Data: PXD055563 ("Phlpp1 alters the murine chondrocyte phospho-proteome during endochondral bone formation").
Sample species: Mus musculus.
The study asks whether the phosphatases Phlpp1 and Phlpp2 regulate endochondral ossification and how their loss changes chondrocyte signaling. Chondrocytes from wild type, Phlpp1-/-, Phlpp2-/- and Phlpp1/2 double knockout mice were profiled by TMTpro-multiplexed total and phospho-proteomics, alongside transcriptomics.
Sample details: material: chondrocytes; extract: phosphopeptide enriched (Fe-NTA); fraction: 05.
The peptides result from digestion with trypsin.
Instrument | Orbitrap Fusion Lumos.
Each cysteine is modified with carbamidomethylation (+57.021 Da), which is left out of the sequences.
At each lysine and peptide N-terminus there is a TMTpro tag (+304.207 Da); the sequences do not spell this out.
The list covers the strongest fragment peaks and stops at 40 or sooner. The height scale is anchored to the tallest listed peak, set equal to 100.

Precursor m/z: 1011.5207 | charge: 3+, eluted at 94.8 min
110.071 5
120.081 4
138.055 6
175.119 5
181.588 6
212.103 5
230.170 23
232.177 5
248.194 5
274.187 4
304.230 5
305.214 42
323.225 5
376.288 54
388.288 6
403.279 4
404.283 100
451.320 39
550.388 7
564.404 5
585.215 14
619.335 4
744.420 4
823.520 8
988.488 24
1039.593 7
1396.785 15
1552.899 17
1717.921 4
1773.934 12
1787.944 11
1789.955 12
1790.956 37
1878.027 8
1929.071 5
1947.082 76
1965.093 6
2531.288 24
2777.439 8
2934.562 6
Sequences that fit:
1. VPNEEDPS[Phospho]LDRPFISEGTTLK [90%]
Elemental formula: C118[13C]14H213N28[15N]4O46P | Precursor error: +0.1 ppm | Explained intensity: 66% | Bonds covered: 8 of 20 | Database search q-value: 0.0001 | Taxon: Mus musculus | Precursor neutral mass: 3031.540 Da
Ions assigned: y1 451.320, y2 564.404, y5 823.520, y7 1039.593, y11 1552.899, b1 404.283, b4 744.420, b6 988.488, y15-98 1947.082, y20-98 2531.288, a1 376.288, int(PN) 212.103, int(PNEED) 585.215, imm(F) 120.081, cleaved tag 305.214